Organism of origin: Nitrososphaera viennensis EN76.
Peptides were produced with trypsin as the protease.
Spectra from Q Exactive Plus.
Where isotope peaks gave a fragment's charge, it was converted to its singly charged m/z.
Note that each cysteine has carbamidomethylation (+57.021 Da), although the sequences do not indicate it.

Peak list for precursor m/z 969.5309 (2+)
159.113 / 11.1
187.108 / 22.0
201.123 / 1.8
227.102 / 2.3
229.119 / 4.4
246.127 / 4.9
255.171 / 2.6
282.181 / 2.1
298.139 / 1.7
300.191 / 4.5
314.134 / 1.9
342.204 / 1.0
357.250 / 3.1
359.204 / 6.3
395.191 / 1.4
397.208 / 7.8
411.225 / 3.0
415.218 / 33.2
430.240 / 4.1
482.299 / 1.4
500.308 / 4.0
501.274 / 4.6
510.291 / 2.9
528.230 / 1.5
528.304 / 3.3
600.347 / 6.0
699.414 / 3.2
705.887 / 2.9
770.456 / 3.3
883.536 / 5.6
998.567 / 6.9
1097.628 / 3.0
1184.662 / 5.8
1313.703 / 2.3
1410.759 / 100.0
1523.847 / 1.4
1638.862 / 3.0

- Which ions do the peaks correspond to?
  359.20 (y3+ +PSR), 430.24 (y4+ +A), 501.27 (y5+ +A), 600.35 (y6+ +V), 699.41 (y7+ +V), 770.46 (y8+ +A), 883.54 (y9+ +L), 998.57 (y10+ +D), 1097.63 (y11+ +V), 1184.66 (y12+ +S), 1313.70 (y13+ +E), 1410.76 (y14+ +P), 705.89 (y14++), 1523.85 (y15+ +I), 1638.86 (y16+ +D), 187.11 (b2+ +SV), 300.19 (b3+ +L), 415.22 (b4+ +D), 528.30 (b5+ +I), 282.18 (b3-H2O+), 397.21 (b4-H2O+), 510.29 (b5-H2O+), 159.11 (a2+), 500.31 (a5+), 201.12 (LD-CO internal), 227.10 (PE internal), 229.12 (LD internal), 314.13 (PES internal), 342.20 (LDI internal), 528.23 (PESVD internal)

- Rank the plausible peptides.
  SVLDIPESVDLAVVAAPSR
How sure: firm

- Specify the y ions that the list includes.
  y3, y4, y5, y6, y7, y8, y9, y10, y11, y12, y13, y14, y15 and y16.